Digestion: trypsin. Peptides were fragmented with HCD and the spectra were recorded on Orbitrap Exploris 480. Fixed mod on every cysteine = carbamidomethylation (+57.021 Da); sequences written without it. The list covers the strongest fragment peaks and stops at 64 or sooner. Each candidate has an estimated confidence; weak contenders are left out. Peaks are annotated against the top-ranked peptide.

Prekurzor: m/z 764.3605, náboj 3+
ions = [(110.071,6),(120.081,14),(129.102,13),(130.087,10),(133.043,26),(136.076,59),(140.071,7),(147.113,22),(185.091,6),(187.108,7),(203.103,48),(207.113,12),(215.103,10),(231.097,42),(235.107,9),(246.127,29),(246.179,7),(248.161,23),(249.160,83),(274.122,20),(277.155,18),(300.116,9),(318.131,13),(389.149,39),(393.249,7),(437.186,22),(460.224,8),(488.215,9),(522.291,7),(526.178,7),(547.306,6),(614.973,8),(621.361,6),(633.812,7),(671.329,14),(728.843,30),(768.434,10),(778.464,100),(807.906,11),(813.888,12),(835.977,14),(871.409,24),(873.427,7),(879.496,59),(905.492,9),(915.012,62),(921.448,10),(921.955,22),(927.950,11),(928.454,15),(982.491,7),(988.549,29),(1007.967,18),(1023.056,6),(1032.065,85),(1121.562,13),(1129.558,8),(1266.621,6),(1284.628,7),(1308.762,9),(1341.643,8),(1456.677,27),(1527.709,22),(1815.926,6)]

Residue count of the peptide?
Length: 19 residues.

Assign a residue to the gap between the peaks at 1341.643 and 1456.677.
Observed difference: 115.034. Matching residue: asparagine (N) with deamidation. Residue mass: 115.027.

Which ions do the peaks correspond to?
249.160 a2
136.076 Imm-Y
389.149 int. CLD
728.843 y12(2+)
1456.677 y12
133.043 Imm-C(cam)
871.409 y15(2+)
437.186 b3
147.113 y1
1527.709 y13
277.155 b2
1007.967 y17(2+)
928.454 y16(2+)+i
671.329 y11(2+)
120.081 Imm-F
1121.562 y9
129.102 y1-H2O
813.888 y14(2+)
927.950 y16(2+)
768.434 y6
130.087 y1-NH3
488.215 int. CLDV
905.492 y7
1341.643 y11
1284.628 y10
522.291 y4
246.179 y2
393.249 y3
633.812 y10-H2O(2+)
1266.621 y10-H2O
621.361 y5
110.071 Imm-H

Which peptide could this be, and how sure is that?
YICLDVAN[Deamidated]GYSEHFVEFVK
Estimated probability: 0.99

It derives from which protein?
GMP reductase 2 (Gmpr2, Q99L27), residues 125 to 143.

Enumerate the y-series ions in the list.
y1, y2, y3, y4, y5, y6, y7, y9, y10, y11, y12, y13, y14, y15, y16 and y17.

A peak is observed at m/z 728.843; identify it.
The identity of the m/z 728.843 peak is y12(2+): the last 12 residues (NGYSEHFVEFVK), charge 2+.

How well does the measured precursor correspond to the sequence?
Error -0.9 ppm vs. calculated m/z 764.3612.